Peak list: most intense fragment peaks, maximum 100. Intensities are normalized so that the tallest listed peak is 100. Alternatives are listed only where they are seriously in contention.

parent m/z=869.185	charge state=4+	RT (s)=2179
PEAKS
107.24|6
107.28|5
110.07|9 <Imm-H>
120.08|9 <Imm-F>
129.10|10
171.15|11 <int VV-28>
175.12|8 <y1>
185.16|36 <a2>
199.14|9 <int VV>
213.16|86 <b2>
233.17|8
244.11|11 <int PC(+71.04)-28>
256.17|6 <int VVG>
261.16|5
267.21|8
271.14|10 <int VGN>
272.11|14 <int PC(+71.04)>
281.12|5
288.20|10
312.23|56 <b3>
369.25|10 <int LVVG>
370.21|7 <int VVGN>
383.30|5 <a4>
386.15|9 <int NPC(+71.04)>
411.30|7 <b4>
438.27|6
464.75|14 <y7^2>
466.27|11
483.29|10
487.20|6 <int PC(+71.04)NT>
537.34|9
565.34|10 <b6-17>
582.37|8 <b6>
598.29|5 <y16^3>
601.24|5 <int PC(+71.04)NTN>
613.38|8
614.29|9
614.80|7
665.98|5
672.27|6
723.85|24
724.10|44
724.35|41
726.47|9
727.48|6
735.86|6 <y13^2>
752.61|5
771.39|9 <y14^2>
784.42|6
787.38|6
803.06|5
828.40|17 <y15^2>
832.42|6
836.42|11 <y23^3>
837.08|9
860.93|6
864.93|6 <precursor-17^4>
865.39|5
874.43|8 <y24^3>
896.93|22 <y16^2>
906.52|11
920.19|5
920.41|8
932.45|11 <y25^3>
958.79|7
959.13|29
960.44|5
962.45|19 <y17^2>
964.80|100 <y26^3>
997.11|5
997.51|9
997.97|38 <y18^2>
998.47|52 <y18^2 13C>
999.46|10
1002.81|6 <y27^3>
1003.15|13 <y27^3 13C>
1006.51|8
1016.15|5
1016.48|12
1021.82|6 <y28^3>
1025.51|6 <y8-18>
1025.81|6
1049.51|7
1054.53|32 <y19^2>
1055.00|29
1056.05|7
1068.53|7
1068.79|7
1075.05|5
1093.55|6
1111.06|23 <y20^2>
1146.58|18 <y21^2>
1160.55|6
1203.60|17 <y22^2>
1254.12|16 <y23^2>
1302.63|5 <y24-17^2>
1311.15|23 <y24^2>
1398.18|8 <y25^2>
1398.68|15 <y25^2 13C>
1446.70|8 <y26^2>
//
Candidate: VLVVGNPC(+71.04)NTNALIAMHNASGVPSDRFFAMTR
Reliability: highly likely, 90%
Calculated mass: 3472.7166 Da | Backbone bonds with an ion: 20 of 31 | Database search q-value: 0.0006 | Protein: Malate dehydrogenase (mdh, B2UKY5)

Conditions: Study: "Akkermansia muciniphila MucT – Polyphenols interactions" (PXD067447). Sample from Akkermansia muciniphila ATCC BAA-835. The sample: strain: MucT (ATCC BAA-835); material: cells; medium: basal medium; treatment: vehicle control; time: 21 h. Proteolysis was carried out with trypsin. Fragmentation by HCD; spectra measured on Orbitrap Exploris 480.